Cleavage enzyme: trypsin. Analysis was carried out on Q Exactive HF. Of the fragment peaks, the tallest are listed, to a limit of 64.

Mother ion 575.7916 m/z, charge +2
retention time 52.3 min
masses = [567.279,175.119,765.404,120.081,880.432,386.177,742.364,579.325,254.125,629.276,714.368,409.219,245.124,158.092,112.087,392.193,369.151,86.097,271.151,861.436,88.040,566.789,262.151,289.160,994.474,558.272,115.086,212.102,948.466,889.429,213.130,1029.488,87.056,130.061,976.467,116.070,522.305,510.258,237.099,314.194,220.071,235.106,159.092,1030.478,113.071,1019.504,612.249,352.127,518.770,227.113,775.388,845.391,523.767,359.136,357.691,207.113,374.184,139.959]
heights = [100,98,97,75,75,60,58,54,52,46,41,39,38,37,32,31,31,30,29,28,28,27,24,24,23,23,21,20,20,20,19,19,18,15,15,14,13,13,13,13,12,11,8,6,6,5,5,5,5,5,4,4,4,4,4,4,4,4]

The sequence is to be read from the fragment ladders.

The neutral mass is 1149.569 Da for the 2+ precursor at m/z 575.7916.

y series (read from the C-terminus; start 19.018, water plus a proton):
y1 175.119: +156.101 = R
y2 262.151: +87.032 = S
y3 409.219: +147.068 = F
y4 522.305: +113.086 = L/I
y5 579.325: +57.020 = G
y6 765.404: +186.079 = W
y7 880.432: +115.028 = D
Between the last y ion and the whole peptide (MH+): 270.14 = a gap that could be N + R

The b series is read from the N-terminus and starts from a proton (1.007):
b2 271.151: +270.144 = a gap that could be N + R
b3 386.177: +115.026 = D
b5 629.276: +243.099 = a gap that could be D + Q, or E + N, or G + W
b6 742.364: +113.088 = L/I
b7 889.429: +147.065 = F
b8 976.467: +87.038 = S
From: last b ion; to: whole peptide (MH+ - H2O); difference: 156.10 = R

That gives {270.144}DWGLFSR; these steps do not settle the rest. Any L could be I.

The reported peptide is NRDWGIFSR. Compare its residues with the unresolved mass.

NR weighs 270.144, for the gap of 270.144.
Whole peptide: calculated 1149.568 Da, measured 1149.569.

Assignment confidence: 0.99
Peak annotations: imm L/I 86.097 | a1 87.056 | imm D 88.040 | imm R-NH3 112.087 | imm F 120.081 | y1-NH3 158.092 | imm W 159.092 | y1 175.119 | internal FS-CO 207.113 | internal FS 235.106 | y2-NH3 245.124 | b2-NH3 254.125 | y2 262.151 | b2 271.151 | internal DWG 359.136 | b3-NH3 369.151 | b3 386.177 | y3-NH3 392.193 | y3 409.219 | y8-NH3++ 510.258 | y8++ 518.770 | y4 522.305 | p-H2O++ 566.789 | p-NH3++ 567.279 | y5 579.325 | b5-NH3 612.249 | b5 629.276 | a6 714.368 | b6 742.364 | y6 765.404 | a7 861.436 | y7 880.432 | b7 889.429 | a8 948.466 | b8 976.467 | y8-NH3 1019.504